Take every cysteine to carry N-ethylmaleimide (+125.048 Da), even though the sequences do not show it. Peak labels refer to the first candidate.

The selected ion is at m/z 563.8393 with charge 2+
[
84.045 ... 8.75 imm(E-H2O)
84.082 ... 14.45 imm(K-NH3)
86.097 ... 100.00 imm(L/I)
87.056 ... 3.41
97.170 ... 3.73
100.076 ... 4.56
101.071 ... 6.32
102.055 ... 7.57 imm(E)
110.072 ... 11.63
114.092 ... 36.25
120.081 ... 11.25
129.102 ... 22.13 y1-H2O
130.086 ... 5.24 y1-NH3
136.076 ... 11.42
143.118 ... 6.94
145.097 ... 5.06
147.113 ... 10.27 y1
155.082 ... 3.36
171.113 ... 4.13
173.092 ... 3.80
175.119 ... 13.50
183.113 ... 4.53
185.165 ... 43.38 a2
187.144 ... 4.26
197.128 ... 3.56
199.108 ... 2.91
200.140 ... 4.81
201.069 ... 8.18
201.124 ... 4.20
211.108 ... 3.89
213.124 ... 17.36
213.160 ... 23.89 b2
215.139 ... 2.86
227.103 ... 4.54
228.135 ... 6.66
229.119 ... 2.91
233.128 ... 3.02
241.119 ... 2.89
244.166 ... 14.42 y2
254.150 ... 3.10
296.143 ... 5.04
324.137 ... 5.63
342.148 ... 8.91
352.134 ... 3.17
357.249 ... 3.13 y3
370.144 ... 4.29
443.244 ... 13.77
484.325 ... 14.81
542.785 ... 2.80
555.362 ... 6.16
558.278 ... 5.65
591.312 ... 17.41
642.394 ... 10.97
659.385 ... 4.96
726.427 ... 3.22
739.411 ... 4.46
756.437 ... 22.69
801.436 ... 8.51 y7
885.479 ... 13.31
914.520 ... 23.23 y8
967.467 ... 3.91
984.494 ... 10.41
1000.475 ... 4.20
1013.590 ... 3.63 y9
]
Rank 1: IVLDETVIPK (confidence 99%)
Chemical formula: C52H91N11O16; Theoretical neutral mass: 1125.6645 Da; Precursor mass error: -0.4 ppm; Observed mass: 1125.664 Da

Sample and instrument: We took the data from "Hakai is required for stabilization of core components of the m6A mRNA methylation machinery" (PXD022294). The sample is from Drosophila melanogaster. Sample details: strain: S2R+; material: cells; genotype: control knockdown (lacZ dsRNA). The protein sample was treated with trypsin for digestion. The peptide ions were fragmented by HCD; the mass spectrometer was Q Exactive Plus.